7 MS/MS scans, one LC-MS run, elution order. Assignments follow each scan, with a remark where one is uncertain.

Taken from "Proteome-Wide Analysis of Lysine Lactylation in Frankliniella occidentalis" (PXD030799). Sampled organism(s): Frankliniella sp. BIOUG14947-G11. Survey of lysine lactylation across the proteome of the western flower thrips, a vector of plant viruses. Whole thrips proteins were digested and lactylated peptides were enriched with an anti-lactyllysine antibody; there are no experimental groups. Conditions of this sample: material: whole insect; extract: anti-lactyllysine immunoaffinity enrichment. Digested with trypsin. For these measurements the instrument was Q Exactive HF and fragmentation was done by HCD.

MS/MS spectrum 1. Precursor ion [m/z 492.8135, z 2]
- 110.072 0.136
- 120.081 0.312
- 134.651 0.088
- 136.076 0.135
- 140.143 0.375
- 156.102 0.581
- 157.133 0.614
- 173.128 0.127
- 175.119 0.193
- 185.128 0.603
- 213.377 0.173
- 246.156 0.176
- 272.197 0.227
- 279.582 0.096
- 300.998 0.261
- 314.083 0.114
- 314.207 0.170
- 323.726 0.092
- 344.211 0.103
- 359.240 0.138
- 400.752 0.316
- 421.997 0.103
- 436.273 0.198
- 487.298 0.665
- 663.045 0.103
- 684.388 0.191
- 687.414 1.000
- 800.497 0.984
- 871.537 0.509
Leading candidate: LALK(+72.02)QLAR
Reliability: good, 90%
Fragment matches:
- 110.072 0.136 unassigned
- 120.081 0.312 unassigned
- 134.651 0.088 unassigned
- 136.076 0.135 unassigned
- 140.143 0.375 unassigned
- 156.102 0.581 unassigned
- 157.133 0.614 a2+
- 173.128 0.127 unassigned
- 175.119 0.193 y1+
- 185.128 0.603 b2+
- 213.377 0.173 unassigned
- 246.156 0.176 y2+
- 272.197 0.227 unassigned
- 279.582 0.096 unassigned
- 300.998 0.261 unassigned
- 314.083 0.114 unassigned
- 314.207 0.170 internal LK(+72.02)
- 323.726 0.092 unassigned
- 344.211 0.103 y5++
- 359.240 0.138 y3+
- 400.752 0.316 y6++
- 421.997 0.103 unassigned
- 436.273 0.198 y7++
- 487.298 0.665 y4+
- 663.045 0.103 unassigned
- 684.388 0.191 unassigned
- 687.414 1.000 y5+
- 800.497 0.984 y6+
- 871.537 0.509 y7+

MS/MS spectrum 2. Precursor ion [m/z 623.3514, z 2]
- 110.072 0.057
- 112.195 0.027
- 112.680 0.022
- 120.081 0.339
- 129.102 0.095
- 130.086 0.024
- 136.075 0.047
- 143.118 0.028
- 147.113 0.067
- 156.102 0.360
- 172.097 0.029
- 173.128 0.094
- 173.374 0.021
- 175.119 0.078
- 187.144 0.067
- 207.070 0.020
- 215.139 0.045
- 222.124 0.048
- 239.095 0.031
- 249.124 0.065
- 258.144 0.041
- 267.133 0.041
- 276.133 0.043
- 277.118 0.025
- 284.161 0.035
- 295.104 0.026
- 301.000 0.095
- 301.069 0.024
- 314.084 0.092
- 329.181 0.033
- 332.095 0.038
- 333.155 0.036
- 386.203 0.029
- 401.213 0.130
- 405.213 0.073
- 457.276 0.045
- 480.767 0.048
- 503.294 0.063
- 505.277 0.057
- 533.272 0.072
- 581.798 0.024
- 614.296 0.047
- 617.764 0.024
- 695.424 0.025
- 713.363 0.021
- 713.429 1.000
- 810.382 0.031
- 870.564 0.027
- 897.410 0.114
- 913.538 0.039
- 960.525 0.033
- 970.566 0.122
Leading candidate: GAFGK(+72.02)PLGTVAR
Reliability: tentative, 40%
Fragment matches:
- 110.072 0.057 unassigned
- 112.195 0.027 unassigned
- 112.680 0.022 unassigned
- 120.081 0.339 F immonium
- 129.102 0.095 unassigned
- 130.086 0.024 unassigned
- 136.075 0.047 unassigned
- 143.118 0.028 unassigned
- 147.113 0.067 unassigned
- 156.102 0.360 unassigned
- 172.097 0.029 unassigned
- 173.128 0.094 unassigned
- 173.374 0.021 unassigned
- 175.119 0.078 y1+
- 187.144 0.067 unassigned
- 207.070 0.020 unassigned
- 215.139 0.045 unassigned
- 222.124 0.048 unassigned
- 239.095 0.031 unassigned
- 249.124 0.065 unassigned
- 258.144 0.041 internal GK(+72.02)
- 267.133 0.041 unassigned
- 276.133 0.043 b3+
- 277.118 0.025 unassigned
- 284.161 0.035 unassigned
- 295.104 0.026 unassigned
- 301.000 0.095 unassigned
- 301.069 0.024 unassigned
- 314.084 0.092 unassigned
- 329.181 0.033 internal GTVA
- 332.095 0.038 unassigned
- 333.155 0.036 b4+
- 386.203 0.029 unassigned
- 401.213 0.130 unassigned
- 405.213 0.073 internal FGK(+72.02)
- 457.276 0.045 y8++
- 480.767 0.048 unassigned
- 503.294 0.063 y5+
- 505.277 0.057 a5+
- 533.272 0.072 b5+
- 581.798 0.024 unassigned
- 614.296 0.047 unassigned
- 617.764 0.024 unassigned
- 695.424 0.025 y7-H2O+
- 713.363 0.021 unassigned
- 713.429 1.000 y7+
- 810.382 0.031 unassigned
- 870.564 0.027 unassigned
- 897.410 0.114 unassigned
- 913.538 0.039 y8+
- 960.525 0.033 unassigned
- 970.566 0.122 y9+

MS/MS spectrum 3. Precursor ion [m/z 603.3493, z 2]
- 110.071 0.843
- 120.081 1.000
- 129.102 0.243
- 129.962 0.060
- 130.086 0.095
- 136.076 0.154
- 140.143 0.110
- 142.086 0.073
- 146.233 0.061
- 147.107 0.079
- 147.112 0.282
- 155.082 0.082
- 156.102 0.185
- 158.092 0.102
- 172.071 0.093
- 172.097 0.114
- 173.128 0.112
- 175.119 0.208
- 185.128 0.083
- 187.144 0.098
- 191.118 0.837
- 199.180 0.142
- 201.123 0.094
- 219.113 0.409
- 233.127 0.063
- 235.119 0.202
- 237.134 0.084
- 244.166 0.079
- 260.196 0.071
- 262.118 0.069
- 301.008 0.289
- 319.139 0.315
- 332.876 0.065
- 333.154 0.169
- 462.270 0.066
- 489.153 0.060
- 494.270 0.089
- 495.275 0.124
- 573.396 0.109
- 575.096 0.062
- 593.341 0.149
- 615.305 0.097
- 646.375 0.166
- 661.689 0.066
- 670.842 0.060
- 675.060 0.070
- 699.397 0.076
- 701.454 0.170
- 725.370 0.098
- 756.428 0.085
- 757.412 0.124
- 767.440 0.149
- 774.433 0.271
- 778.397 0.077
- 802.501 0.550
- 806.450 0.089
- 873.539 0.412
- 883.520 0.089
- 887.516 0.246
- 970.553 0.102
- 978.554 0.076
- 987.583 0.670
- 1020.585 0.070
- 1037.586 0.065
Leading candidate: AFNATQK(+72.02)LLK
Reliability: good, 90%
Fragment matches:
- 110.071 0.843 unassigned
- 120.081 1.000 F immonium
- 129.102 0.243 y1-H2O+
- 129.962 0.060 unassigned
- 130.086 0.095 y1-NH3+
- 136.076 0.154 unassigned
- 140.143 0.110 unassigned
- 142.086 0.073 unassigned
- 146.233 0.061 unassigned
- 147.107 0.079 unassigned
- 147.112 0.282 y1+
- 155.082 0.082 unassigned
- 156.102 0.185 unassigned
- 158.092 0.102 unassigned
- 172.071 0.093 unassigned
- 172.097 0.114 unassigned
- 173.128 0.112 unassigned
- 175.119 0.208 unassigned
- 185.128 0.083 unassigned
- 187.144 0.098 unassigned
- 191.118 0.837 a2+
- 199.180 0.142 unassigned
- 201.123 0.094 unassigned
- 219.113 0.409 b2+
- 233.127 0.063 unassigned
- 235.119 0.202 unassigned
- 237.134 0.084 unassigned
- 244.166 0.079 unassigned
- 260.196 0.071 y2+
- 262.118 0.069 internal FN
- 301.008 0.289 unassigned
- 319.139 0.315 unassigned
- 332.876 0.065 unassigned
- 333.154 0.169 b3+
- 462.270 0.066 unassigned
- 489.153 0.060 unassigned
- 494.270 0.089 unassigned
- 495.275 0.124 unassigned
- 573.396 0.109 y4+
- 575.096 0.062 unassigned
- 593.341 0.149 unassigned
- 615.305 0.097 unassigned
- 646.375 0.166 unassigned
- 661.689 0.066 unassigned
- 670.842 0.060 unassigned
- 675.060 0.070 unassigned
- 699.397 0.076 unassigned
- 701.454 0.170 y5+
- 725.370 0.098 unassigned
- 756.428 0.085 unassigned
- 757.412 0.124 unassigned
- 767.440 0.149 unassigned
- 774.433 0.271 unassigned
- 778.397 0.077 unassigned
- 802.501 0.550 y6+
- 806.450 0.089 unassigned
- 873.539 0.412 y7+
- 883.520 0.089 unassigned
- 887.516 0.246 unassigned
- 970.553 0.102 y8-NH3+
- 978.554 0.076 unassigned
- 987.583 0.670 y8+
- 1020.585 0.070 unassigned
- 1037.586 0.065 unassigned

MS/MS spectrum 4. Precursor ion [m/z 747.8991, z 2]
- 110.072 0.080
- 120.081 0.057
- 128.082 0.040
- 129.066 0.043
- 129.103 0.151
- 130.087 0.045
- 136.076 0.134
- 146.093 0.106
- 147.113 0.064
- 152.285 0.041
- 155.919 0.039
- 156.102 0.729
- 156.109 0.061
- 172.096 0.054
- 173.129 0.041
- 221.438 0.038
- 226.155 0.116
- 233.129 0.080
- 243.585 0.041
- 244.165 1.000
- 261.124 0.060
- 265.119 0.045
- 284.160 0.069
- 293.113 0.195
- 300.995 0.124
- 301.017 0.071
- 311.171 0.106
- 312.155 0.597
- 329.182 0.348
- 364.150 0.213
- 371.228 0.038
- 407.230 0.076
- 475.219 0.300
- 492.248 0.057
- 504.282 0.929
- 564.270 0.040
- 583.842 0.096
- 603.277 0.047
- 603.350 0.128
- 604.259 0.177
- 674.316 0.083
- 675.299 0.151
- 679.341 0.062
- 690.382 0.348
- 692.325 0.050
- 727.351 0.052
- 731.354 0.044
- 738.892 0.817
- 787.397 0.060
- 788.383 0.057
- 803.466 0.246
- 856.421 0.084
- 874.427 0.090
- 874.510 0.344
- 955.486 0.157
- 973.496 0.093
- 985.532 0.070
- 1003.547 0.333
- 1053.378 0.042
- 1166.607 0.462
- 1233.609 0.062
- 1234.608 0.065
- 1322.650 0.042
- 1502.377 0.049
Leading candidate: QK(+72.02)YEAISVPYPK
Reliability: good, 90%
Fragment matches:
- 110.072 0.080 unassigned
- 120.081 0.057 unassigned
- 128.082 0.040 unassigned
- 129.066 0.043 unassigned
- 129.103 0.151 y1-H2O+
- 130.087 0.045 y1-NH3+
- 136.076 0.134 Y immonium
- 146.093 0.106 unassigned
- 147.113 0.064 y1+
- 152.285 0.041 unassigned
- 155.919 0.039 unassigned
- 156.102 0.729 unassigned
- 156.109 0.061 unassigned
- 172.096 0.054 unassigned
- 173.129 0.041 unassigned
- 221.438 0.038 unassigned
- 226.155 0.116 y2-H2O+
- 233.129 0.080 internal PY-CO
- 243.585 0.041 unassigned
- 244.165 1.000 y2+
- 261.124 0.060 internal PY
- 265.119 0.045 internal YE-CO
- 284.160 0.069 internal SVP
- 293.113 0.195 internal YE
- 300.995 0.124 unassigned
- 301.017 0.071 unassigned
- 311.171 0.106 b2-H2O+
- 312.155 0.597 b2-NH3+
- 329.182 0.348 b2+
- 364.150 0.213 internal YEA
- 371.228 0.038 internal AISV
- 407.230 0.076 y3+
- 475.219 0.300 b3-NH3+
- 492.248 0.057 b3+
- 504.282 0.929 y4+
- 564.270 0.040 internal K(+72.02)YEA
- 583.842 0.096 unassigned
- 603.277 0.047 b4-H2O+
- 603.350 0.128 y5+
- 604.259 0.177 b4-NH3+
- 674.316 0.083 b5-H2O+
- 675.299 0.151 b5-NH3+
- 679.341 0.062 unassigned
- 690.382 0.348 y6+
- 692.325 0.050 b5+
- 727.351 0.052 unassigned
- 731.354 0.044 unassigned
- 738.892 0.817 p-H2O++
- 787.397 0.060 b6-H2O+
- 788.383 0.057 b6-NH3+
- 803.466 0.246 y7+
- 856.421 0.084 unassigned
- 874.427 0.090 b7-H2O+
- 874.510 0.344 y8+
- 955.486 0.157 unassigned
- 973.496 0.093 b8-H2O+
- 985.532 0.070 y9-H2O+
- 1003.547 0.333 y9+
- 1053.378 0.042 unassigned
- 1166.607 0.462 y10+
- 1233.609 0.062 b10-H2O+
- 1234.608 0.065 b10-NH3+
- 1322.650 0.042 unassigned
- 1502.377 0.049 unassigned

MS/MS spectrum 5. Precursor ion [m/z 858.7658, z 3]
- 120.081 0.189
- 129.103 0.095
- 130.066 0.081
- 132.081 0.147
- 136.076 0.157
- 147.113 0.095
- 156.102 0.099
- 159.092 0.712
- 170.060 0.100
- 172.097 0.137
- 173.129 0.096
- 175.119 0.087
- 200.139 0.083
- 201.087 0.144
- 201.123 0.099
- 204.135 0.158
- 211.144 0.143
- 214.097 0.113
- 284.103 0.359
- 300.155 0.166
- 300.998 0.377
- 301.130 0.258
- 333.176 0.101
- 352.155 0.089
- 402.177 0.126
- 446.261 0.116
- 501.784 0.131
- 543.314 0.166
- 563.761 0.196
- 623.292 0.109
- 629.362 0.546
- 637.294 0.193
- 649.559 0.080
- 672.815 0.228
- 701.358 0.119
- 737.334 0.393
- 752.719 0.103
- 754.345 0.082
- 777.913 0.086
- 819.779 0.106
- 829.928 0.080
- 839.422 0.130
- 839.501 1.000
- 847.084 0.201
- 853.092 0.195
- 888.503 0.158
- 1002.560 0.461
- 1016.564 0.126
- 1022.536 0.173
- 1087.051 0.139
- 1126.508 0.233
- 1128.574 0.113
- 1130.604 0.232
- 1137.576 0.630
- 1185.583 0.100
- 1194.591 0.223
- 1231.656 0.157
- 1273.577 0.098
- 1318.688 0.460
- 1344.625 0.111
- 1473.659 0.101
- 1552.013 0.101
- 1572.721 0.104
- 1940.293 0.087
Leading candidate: AGQ(+0.98)AK(+86.04)SHSGDVFAEVYPLPANTVK via the M+1 peak
Reliability: speculative, 35%
Fragment matches:
- 120.081 0.189 F immonium
- 129.103 0.095 y1-H2O+
- 130.066 0.081 unassigned
- 132.081 0.147 unassigned
- 136.076 0.157 Y immonium
- 147.113 0.095 y1+
- 156.102 0.099 unassigned
- 159.092 0.712 unassigned
- 170.060 0.100 unassigned
- 172.097 0.137 unassigned
- 173.129 0.096 unassigned
- 175.119 0.087 unassigned
- 200.139 0.083 unassigned
- 201.087 0.144 unassigned
- 201.123 0.099 unassigned
- 204.135 0.158 unassigned
- 211.144 0.143 unassigned
- 214.097 0.113 unassigned
- 284.103 0.359 unassigned
- 300.155 0.166 internal AEV
- 300.998 0.377 unassigned
- 301.130 0.258 unassigned
- 333.176 0.101 unassigned
- 352.155 0.089 unassigned
- 402.177 0.126 unassigned
- 446.261 0.116 unassigned
- 501.784 0.131 y9++
- 543.314 0.166 unassigned
- 563.761 0.196 unassigned
- 623.292 0.109 unassigned
- 629.362 0.546 y6+
- 637.294 0.193 unassigned
- 649.559 0.080 unassigned
- 672.815 0.228 unassigned
- 701.358 0.119 unassigned
- 737.334 0.393 unassigned
- 752.719 0.103 unassigned
- 754.345 0.082 unassigned
- 777.913 0.086 unassigned
- 819.779 0.106 unassigned
- 829.928 0.080 unassigned
- 839.422 0.130 unassigned
- 839.501 1.000 y8+
- 847.084 0.201 unassigned
- 853.092 0.195 unassigned
- 888.503 0.158 unassigned
- 1002.560 0.461 y9+
- 1016.564 0.126 unassigned
- 1022.536 0.173 unassigned
- 1087.051 0.139 unassigned
- 1126.508 0.233 unassigned
- 1128.574 0.113 unassigned
- 1130.604 0.232 unassigned
- 1137.576 0.630 unassigned
- 1185.583 0.100 unassigned
- 1194.591 0.223 unassigned
- 1231.656 0.157 unassigned
- 1273.577 0.098 unassigned
- 1318.688 0.460 unassigned
- 1344.625 0.111 unassigned
- 1473.659 0.101 unassigned
- 1552.013 0.101 unassigned
- 1572.721 0.104 unassigned
- 1940.293 0.087 unassigned

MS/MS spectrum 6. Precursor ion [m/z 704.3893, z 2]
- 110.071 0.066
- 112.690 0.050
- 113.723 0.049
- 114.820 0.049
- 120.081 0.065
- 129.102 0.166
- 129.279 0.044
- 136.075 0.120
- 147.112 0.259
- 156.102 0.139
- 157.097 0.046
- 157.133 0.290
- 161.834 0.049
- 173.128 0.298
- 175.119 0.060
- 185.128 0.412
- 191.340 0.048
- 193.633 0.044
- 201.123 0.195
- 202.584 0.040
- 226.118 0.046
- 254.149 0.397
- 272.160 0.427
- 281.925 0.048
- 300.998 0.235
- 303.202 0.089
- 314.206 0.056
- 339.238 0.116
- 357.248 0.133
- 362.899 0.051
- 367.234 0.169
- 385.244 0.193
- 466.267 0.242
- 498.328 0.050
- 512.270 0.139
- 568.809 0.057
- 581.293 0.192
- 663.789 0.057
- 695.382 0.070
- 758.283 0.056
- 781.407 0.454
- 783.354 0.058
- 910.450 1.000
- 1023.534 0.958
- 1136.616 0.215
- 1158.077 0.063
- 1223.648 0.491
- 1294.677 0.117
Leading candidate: LASLLEK(+72.02)DYGVK
Reliability: good, 90%
Fragment matches:
- 110.071 0.066 unassigned
- 112.690 0.050 unassigned
- 113.723 0.049 unassigned
- 114.820 0.049 unassigned
- 120.081 0.065 unassigned
- 129.102 0.166 y1-H2O+
- 129.279 0.044 unassigned
- 136.075 0.120 Y immonium
- 147.112 0.259 y1+
- 156.102 0.139 unassigned
- 157.097 0.046 internal GV
- 157.133 0.290 a2+
- 161.834 0.049 unassigned
- 173.128 0.298 internal SL-CO
- 175.119 0.060 unassigned
- 185.128 0.412 b2+
- 191.340 0.048 unassigned
- 193.633 0.044 unassigned
- 201.123 0.195 internal SL
- 202.584 0.040 unassigned
- 226.118 0.046 unassigned
- 254.149 0.397 b3-H2O+
- 272.160 0.427 b3+
- 281.925 0.048 unassigned
- 300.998 0.235 unassigned
- 303.202 0.089 y3+
- 314.206 0.056 internal SLL
- 339.238 0.116 unassigned
- 357.248 0.133 a4+
- 362.899 0.051 unassigned
- 367.234 0.169 b4-H2O+
- 385.244 0.193 b4+
- 466.267 0.242 y4+
- 498.328 0.050 b5+
- 512.270 0.139 y8++
- 568.809 0.057 y9++
- 581.293 0.192 y5+
- 663.789 0.057 unassigned
- 695.382 0.070 p-H2O++
- 758.283 0.056 unassigned
- 781.407 0.454 y6+
- 783.354 0.058 unassigned
- 910.450 1.000 y7+
- 1023.534 0.958 y8+
- 1136.616 0.215 y9+
- 1158.077 0.063 unassigned
- 1223.648 0.491 y10+
- 1294.677 0.117 y11+

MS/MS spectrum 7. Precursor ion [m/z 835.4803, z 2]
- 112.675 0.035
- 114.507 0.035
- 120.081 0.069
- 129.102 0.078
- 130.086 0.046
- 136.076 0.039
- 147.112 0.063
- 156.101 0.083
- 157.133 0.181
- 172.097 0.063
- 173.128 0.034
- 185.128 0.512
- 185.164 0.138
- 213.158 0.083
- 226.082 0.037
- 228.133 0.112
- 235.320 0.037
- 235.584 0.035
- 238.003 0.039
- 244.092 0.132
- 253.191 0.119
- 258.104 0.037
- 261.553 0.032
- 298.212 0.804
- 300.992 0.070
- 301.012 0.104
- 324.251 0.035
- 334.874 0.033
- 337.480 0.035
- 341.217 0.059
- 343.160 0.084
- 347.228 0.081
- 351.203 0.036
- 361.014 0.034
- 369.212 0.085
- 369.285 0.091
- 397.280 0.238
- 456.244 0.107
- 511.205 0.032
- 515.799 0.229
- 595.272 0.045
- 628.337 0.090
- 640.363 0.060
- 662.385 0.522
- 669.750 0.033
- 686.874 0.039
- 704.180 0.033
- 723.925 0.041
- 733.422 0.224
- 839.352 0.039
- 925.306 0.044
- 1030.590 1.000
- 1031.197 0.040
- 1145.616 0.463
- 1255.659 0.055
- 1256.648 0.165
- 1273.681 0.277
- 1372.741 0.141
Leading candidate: AILVQDPK(+72.02)APAFSLK
Reliability: good, 90%
Fragment matches:
- 112.675 0.035 unassigned
- 114.507 0.035 unassigned
- 120.081 0.069 F immonium
- 129.102 0.078 y1-H2O+
- 130.086 0.046 y1-NH3+
- 136.076 0.039 unassigned
- 147.112 0.063 y1+
- 156.101 0.083 unassigned
- 157.133 0.181 a2+
- 172.097 0.063 unassigned
- 173.128 0.034 unassigned
- 185.128 0.512 b2+
- 185.164 0.138 internal LV-CO
- 213.158 0.083 internal LV
- 226.082 0.037 unassigned
- 228.133 0.112 internal VQ
- 235.320 0.037 unassigned
- 235.584 0.035 unassigned
- 238.003 0.039 unassigned
- 244.092 0.132 internal QD
- 253.191 0.119 unassigned
- 258.104 0.037 unassigned
- 261.553 0.032 unassigned
- 298.212 0.804 b3+
- 300.992 0.070 unassigned
- 301.012 0.104 unassigned
- 324.251 0.035 unassigned
- 334.874 0.033 unassigned
- 337.480 0.035 unassigned
- 341.217 0.059 internal LVQ
- 343.160 0.084 internal VQD
- 347.228 0.081 y3+
- 351.203 0.036 unassigned
- 361.014 0.034 unassigned
- 369.212 0.085 internal PK(+72.02)A
- 369.285 0.091 a4+
- 397.280 0.238 b4+
- 456.244 0.107 internal LVQD
- 511.205 0.032 unassigned
- 515.799 0.229 y9++
- 595.272 0.045 unassigned
- 628.337 0.090 y11-H2O++
- 640.363 0.060 b6+
- 662.385 0.522 y6+
- 669.750 0.033 unassigned
- 686.874 0.039 y12++
- 704.180 0.033 unassigned
- 723.925 0.041 unassigned
- 733.422 0.224 y7+
- 839.352 0.039 unassigned
- 925.306 0.044 unassigned
- 1030.590 1.000 y9+
- 1031.197 0.040 unassigned
- 1145.616 0.463 y10+
- 1255.659 0.055 y11-H2O+
- 1256.648 0.165 y11-NH3+
- 1273.681 0.277 y11+
- 1372.741 0.141 y12+